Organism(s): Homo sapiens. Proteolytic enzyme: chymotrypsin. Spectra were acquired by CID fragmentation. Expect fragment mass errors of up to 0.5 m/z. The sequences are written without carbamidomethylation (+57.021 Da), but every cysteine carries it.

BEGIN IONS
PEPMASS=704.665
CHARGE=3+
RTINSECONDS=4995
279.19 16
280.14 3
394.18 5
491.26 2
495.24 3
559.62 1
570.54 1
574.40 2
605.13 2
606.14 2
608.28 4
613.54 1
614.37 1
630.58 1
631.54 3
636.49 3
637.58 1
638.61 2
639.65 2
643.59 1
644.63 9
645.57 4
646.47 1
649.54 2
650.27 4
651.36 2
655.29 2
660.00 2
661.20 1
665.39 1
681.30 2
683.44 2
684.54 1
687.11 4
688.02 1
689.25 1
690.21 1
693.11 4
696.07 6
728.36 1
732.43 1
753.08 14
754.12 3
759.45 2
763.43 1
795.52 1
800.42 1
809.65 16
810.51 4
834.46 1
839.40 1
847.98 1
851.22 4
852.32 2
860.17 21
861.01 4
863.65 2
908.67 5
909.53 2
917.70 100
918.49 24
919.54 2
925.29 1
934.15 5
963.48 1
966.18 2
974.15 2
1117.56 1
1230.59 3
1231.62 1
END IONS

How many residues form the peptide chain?
Number of residues: 19.

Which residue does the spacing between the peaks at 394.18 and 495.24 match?
Observed difference: 101.06. Matching residue: threonine (T). Residue mass: 101.05.

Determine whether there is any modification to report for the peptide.
None.

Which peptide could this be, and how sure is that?
GHLDVQPADRGDGWLTDPY
ID confidence: 99%

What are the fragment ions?
m/z 279.19: y2
m/z 394.18: y3
m/z 495.24: y4
m/z 608.28: y5
m/z 631.54: b12++
m/z 644.63: b18+++
m/z 650.27: b6
m/z 651.36: b6 13C
m/z 683.44: y12++
m/z 753.08: b14++
m/z 809.65: b15++
m/z 860.17: b16++
m/z 917.70: b17++

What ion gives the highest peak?
Ion: b17++. m/z: 917.70. Corresponds to the first 17 residues (GHLDVQPADRGDGWLTD), charge 2+.